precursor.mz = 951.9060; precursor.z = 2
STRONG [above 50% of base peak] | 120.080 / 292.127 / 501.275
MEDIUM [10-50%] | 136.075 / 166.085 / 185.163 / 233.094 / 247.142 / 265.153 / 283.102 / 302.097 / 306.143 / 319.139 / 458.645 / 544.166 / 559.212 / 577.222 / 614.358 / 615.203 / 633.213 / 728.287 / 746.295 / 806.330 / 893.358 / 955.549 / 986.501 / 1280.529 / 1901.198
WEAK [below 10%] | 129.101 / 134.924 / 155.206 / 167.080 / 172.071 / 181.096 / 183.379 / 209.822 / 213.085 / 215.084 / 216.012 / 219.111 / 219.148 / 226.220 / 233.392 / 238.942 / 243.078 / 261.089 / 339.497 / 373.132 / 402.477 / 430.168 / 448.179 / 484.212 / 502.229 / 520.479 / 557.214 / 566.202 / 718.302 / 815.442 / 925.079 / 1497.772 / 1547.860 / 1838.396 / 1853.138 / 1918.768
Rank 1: EMEDGALSSAAEEGNFVF
Assignment confidence: 0.90
PTMs: none
Formula: C81H119N19O32S
Error: -0.8 ppm
Matched intensity: 41%
Bond coverage: 5 of 17
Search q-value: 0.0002
Order taken from the database: E1-M2, E3-A6, S8-F16
Interpreted peaks:
mz,ion
166.085,y1
265.153,y2
261.089,b2
633.213,b6
746.295,b7
247.142,y2-H2O
243.078,b2-H2O
544.166,b5-H2O
615.203,b6-H2O
728.287,b7-H2O
233.094,a2
718.302,a7
302.097,internal EDG
319.139,internal GNF
373.132,internal EDGA
448.179,internal EGNF
120.080,F immonium

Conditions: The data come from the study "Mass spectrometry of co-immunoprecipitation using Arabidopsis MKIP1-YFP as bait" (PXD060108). Sampled organism(s): Arabidopsis thaliana. Sample details: strain: Col-0; extract: anti-YFP co-immunoprecipitate. Proteolytic enzyme: trypsin. Acquired on Q Exactive. Fragment m/z values are singly charged equivalents where a charge could be assigned, and as recorded otherwise.